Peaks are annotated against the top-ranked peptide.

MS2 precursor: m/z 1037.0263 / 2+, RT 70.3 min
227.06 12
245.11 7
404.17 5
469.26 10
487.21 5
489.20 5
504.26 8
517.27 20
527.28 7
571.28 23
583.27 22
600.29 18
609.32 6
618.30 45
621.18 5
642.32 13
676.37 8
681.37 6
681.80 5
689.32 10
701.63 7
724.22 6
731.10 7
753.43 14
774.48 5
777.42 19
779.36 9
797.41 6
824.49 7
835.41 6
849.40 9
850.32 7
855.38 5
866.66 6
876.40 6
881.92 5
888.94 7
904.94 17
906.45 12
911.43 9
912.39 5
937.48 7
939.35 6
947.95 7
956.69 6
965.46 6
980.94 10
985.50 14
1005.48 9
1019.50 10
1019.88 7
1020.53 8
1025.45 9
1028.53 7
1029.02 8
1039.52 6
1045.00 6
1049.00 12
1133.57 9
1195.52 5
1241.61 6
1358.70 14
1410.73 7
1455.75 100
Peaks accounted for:
- y4, 517.27
- y6, 777.42
- y7, 906.45
- y9, 1133.57
- y11, 1358.70
- y12, 1455.75
- b6, 618.30
- b6-H2O, 600.29
- p-NH3++, 1028.53
- internal STSQ, 404.17
Peptide: LSTSQTPPQQVELFNLDR
Reliability: 90%
Other contenders: none in contention
PTMs: none
Chemical formula: C90H145N25O31
Error: -7.6 ppm
Intensity explained: 36%
Backbone bonds with an ion: 6 of 17
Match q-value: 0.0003
Source protein: Carnitine O-palmitoyltransferase 1, muscle isoform (CPT1A, A0A3Q1M507)
Location: 684-701

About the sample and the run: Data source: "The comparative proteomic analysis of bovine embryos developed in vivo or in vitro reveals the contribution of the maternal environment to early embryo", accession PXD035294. The sample was sourced from Bos taurus. The study compares the proteome of bovine embryos developed in vivo (recovered from superovulated, inseminated donors) with embryos produced in vitro, to assess the maternal contribution to early development. Pools of 4 grade-1 embryos at five stages (4-6 cell, 8-12 cell, morula, compact morula, blastocyst) were analysed by label-free quantitative nanoLC-MS/MS, with 3-4 pools per origin and stage. Protease for the digest: trypsin. The instrument in this experiment was timsTOF.